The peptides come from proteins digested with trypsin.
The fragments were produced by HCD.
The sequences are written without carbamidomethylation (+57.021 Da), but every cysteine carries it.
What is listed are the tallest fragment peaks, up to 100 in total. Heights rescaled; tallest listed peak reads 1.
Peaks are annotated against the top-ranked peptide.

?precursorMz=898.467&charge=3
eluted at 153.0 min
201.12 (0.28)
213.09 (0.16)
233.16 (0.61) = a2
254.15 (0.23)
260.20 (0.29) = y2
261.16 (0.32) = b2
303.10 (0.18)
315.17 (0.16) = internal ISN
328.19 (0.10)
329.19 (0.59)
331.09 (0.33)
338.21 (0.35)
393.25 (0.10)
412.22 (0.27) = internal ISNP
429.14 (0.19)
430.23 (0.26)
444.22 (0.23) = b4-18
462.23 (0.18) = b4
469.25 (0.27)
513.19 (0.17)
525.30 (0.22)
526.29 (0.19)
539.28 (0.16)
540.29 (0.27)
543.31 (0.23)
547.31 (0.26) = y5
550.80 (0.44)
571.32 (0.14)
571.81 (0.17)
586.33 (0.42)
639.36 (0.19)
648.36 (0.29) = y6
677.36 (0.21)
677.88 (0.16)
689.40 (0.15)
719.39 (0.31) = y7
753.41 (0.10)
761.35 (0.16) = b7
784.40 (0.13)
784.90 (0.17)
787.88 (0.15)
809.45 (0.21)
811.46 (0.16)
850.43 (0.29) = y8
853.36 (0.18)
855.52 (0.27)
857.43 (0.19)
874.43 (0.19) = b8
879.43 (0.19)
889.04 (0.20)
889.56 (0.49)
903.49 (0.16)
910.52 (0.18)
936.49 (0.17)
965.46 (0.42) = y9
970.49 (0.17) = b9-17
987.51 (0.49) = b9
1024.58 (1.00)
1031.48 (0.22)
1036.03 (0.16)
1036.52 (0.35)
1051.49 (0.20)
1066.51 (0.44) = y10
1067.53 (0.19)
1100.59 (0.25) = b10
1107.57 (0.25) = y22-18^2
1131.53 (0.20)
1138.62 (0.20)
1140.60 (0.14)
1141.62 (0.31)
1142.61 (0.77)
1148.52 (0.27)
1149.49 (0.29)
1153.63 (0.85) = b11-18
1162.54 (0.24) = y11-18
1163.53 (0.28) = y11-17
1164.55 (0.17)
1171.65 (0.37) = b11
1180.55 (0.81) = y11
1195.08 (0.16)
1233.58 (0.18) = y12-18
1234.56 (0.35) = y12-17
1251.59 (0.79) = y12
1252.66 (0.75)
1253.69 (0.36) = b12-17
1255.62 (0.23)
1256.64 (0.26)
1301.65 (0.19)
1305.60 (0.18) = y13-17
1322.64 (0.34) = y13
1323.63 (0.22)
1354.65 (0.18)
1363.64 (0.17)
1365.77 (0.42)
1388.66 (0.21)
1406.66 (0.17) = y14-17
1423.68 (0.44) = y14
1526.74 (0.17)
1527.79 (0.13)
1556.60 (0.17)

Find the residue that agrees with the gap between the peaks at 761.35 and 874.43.
The residue matching the gap of 113.08 is leucine or isoleucine (L/I), residue mass 113.08.

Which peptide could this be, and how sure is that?
FISNPN[Deamidated]SIILAVTAANTDMATSEALK
Estimated confidence: high, 98%

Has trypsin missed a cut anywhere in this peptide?
Zero.

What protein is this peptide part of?
Dynamin-1-like protein (DNM1L, O00429), residues 173 to 198.